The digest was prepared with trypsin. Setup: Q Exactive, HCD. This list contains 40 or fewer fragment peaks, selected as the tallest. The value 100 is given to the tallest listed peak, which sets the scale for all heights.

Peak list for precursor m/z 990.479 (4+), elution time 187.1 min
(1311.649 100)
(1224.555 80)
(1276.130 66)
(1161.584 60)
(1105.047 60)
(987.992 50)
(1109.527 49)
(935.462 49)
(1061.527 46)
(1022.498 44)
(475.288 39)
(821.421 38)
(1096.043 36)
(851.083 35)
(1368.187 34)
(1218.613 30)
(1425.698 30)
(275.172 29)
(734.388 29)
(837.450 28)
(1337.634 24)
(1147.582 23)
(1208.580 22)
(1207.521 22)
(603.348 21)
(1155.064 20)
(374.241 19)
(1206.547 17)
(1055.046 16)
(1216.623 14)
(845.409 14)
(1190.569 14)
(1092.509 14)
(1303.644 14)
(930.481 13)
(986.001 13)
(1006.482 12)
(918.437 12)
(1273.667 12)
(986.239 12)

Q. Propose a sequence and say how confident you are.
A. LEAEIATYRRLLEDGEDFSLNDALDSSNSMQTVQK, high

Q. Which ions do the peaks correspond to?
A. 275.172 (y2) | 374.241 (y3) | 475.288 (y4) | 603.348 (y5) | 734.388 (y6) | 821.421 (y7) | 935.462 (y8) | 1022.498 (y9) | 1109.527 (y10) | 1224.555 (y11) | 1337.634 (y12) | 837.450 (b14^2+) | 930.481 (b16^2+) | 987.992 (b17^2+) | 1061.527 (b18^2+) | 1105.047 (b19^2+) | 1161.584 (b20^2+) | 1218.613 (b21^2+) | 1276.130 (b22^2+) | 851.083 (b22^3+) | 1311.649 (b23^2+) | 1368.187 (b24^2+) | 1425.698 (b25^2+) | 918.437 (y8-NH3) | 1092.509 (y10-NH3) | 1206.547 (y11-H2O) | 1207.521 (y11-NH3) | 1096.043 (b19-H2O^2+)

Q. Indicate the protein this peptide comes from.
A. Keratin, type I cytoskeletal 18 (Krt18, P05784), residues 366 to 400.

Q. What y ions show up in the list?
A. y2, y3, y4, y5, y6, y7, y8, y9, y10, y11 and y12.